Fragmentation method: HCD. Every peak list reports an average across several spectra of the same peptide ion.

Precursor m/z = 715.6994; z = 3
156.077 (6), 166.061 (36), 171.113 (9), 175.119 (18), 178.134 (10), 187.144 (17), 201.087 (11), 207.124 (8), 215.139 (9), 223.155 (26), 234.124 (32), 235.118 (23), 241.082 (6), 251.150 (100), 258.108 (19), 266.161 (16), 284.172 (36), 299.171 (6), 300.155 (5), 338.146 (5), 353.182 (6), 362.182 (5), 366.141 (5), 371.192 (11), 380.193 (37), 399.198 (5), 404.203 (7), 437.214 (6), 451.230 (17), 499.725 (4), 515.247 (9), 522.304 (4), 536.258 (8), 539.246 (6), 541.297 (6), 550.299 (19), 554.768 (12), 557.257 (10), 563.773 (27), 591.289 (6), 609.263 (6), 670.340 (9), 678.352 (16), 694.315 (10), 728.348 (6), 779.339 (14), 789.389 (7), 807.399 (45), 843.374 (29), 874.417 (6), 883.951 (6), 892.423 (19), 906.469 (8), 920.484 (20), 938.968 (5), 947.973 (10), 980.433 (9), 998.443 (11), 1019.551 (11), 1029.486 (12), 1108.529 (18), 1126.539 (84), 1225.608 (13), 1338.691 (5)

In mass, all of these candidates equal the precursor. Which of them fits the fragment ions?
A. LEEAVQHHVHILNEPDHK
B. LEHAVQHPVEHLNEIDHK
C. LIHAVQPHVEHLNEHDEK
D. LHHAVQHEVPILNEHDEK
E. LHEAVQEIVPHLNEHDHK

E fits best. b and y ions matched to peaks: 6 for A, 6 for B, 0 for C, 2 for D and 21 for E.

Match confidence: confident
Explained peaks:
  251.150 b2
  1126.539 y9
  807.399 b7
  380.193 b3
  284.172 y2
  563.773 y9++
  223.155 a2
  235.118 int PH
  920.484 b8
  258.108 int QE
  550.299 b5
  892.423 y7
  1108.529 y9-H2O
  451.230 b4
  266.161 y2-H2O
  678.352 b6
  779.339 y6
  1225.608 y10
  554.768 y9-H2O++
  1029.486 y8
  371.192 int QEI
  1019.551 b9
  201.087 int EA
  947.973 y16++
  171.113 int AV
  515.247 y8++
  536.258 y4
  207.124 int PH-CO
  404.203 b7++
  789.389 b7-H2O
  299.171 int AVQ
  728.348 int PHLNEH
  437.214 int HEAV
  353.182 int QEI-H2O
  874.417 y7-H2O
  591.289 int PHLNE
  338.146 int HEA
  1338.691 y11
  300.155 int EAV
  399.198 y3
  938.968 y16-H2O++
  362.182 b3-H2O
  522.304 a5